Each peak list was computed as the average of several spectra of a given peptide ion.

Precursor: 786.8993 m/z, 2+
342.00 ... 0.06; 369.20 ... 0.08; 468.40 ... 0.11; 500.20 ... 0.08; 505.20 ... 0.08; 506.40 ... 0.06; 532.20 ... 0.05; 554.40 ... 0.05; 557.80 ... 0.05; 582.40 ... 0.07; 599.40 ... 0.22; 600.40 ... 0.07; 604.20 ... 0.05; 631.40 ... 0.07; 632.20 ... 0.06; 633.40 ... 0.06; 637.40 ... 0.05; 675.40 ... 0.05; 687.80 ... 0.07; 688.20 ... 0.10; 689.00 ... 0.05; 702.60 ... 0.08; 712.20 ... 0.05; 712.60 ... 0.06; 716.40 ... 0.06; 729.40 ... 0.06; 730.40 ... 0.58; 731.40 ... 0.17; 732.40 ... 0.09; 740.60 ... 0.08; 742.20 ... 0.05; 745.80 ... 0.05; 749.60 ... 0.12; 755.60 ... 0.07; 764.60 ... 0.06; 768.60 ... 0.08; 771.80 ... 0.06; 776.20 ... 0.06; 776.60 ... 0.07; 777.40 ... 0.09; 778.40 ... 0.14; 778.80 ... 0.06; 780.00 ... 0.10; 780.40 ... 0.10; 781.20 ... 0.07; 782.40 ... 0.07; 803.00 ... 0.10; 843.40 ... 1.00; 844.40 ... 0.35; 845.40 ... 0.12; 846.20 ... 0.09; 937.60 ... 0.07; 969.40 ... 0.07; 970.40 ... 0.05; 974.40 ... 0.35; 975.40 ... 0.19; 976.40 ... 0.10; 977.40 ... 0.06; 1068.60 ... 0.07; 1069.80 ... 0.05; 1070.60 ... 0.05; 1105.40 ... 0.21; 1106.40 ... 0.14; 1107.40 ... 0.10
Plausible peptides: {"VVVGLMMPAAVYDAH": "firm, 99%"}
Explained intensity: 53%
Residues the ladder does not order: V3-L5, P8-A9, D13-H15
Ion assignments:
342.00: y3
468.40: b5
505.20: y4
599.40: b6
600.40: b6 13C
604.20: y5
675.40: y6
687.80: y13^2
730.40: b7
731.40: b7 13C
843.40: y8
844.40: y8 13C
974.40: y9
975.40: y9 13C
1068.60: b11
1105.40: y10
1106.40: y10 13C

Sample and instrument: Origin (species): Danio rerio. How were the ions fragmented? By CID. MS2 resolution: low (0.5 m/z tolerance).